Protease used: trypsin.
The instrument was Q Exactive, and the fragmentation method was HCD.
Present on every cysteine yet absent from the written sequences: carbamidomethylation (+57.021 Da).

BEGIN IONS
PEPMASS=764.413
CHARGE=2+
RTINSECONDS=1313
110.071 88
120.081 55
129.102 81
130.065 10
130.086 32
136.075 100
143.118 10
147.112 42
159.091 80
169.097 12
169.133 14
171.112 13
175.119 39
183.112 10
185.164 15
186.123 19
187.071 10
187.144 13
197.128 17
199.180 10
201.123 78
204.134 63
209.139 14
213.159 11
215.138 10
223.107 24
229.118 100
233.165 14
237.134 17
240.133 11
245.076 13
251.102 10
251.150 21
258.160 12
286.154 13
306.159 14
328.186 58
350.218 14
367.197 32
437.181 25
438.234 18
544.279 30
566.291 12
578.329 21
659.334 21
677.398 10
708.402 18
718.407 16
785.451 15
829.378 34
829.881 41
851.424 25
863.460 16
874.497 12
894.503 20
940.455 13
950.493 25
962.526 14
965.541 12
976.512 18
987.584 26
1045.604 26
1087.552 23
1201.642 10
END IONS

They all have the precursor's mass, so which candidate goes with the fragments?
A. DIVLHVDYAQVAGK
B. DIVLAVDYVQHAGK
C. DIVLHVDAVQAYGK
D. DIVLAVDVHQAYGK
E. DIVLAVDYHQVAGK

Best fit: C

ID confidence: almost certain, 99%
Matched peaks: 110.071 immonium H, 129.102 y1-H2O, 130.086 y1-NH3, 136.075 immonium Y, 143.118 AV-CO internal, 147.112 y1, 171.112 AV internal, 185.164 IV-CO internal, 186.123 y2-H2O, 187.071 DA internal, 201.123 a2, 204.134 y2, 209.139 HV-CO internal, 213.159 IV internal, 229.118 b2, 237.134 HV internal, 251.150 LH internal, 328.186 b3, 350.218 VLH internal, 367.197 y3, 438.234 y4, 544.279 y10++, 566.291 y5, 578.329 b5, 677.398 b6, 851.424 y8, 863.460 b8, 950.493 y9, 962.526 b9, 1087.552 y10